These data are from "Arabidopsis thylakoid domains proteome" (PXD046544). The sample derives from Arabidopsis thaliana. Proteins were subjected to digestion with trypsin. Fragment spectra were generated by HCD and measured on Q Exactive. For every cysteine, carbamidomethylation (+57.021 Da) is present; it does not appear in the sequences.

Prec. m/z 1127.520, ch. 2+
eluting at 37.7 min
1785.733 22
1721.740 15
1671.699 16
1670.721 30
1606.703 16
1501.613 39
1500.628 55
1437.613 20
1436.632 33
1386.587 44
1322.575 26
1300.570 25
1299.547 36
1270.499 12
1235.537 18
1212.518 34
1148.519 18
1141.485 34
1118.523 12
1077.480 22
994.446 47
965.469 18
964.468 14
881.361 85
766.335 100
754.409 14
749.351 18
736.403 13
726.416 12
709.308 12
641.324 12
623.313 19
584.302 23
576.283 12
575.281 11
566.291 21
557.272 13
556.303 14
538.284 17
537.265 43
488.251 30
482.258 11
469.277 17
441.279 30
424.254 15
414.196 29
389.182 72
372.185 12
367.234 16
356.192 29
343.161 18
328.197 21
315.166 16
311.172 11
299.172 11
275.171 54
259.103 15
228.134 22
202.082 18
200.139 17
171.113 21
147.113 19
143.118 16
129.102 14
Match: GLAGGLN(+0.98)GLNSSAM(+15.99)IDGGDFDGAK
Certainty: 0.99
Not ruled out: none
PTMs: deamidation on N7 and oxidation on M14
Formula: C93H148N26O37S
Calculated monoisotopic mass: 2253.0219 Da
Matched intensity: 68%
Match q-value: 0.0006
Neutral mass: 2253.025 Da
Peak assignments: y1-H2O at 129.102, a2 at 143.118, y1 at 147.113, b2 at 171.113, y2-H2O at 200.139, internal NS at 202.082, internal LN at 228.134, y3 at 275.171, b4 at 299.172, internal LNS at 315.166, a5 at 328.197, internal GGLN(+0.98) at 343.161, b5 at 356.192, y4-H2O at 372.185, a6 at 441.279, b6 at 469.277, y5 at 537.265, b7-H2O at 566.291, b7 at 584.302, b8-H2O at 623.313, b8 at 641.324, y7 at 709.308, a9 at 726.416, b9-H2O at 736.403, b9 at 754.409, y8 at 766.335, y9 at 881.361, y10 at 994.446, y11-CH4SO at 1077.480, y11 at 1141.485, y12-CH4SO at 1148.519, y12 at 1212.518, y13 at 1299.547, y14-CH4SO at 1322.575, y14 at 1386.587, y15-CH4SO at 1436.632, y15 at 1500.628, y17 at 1670.721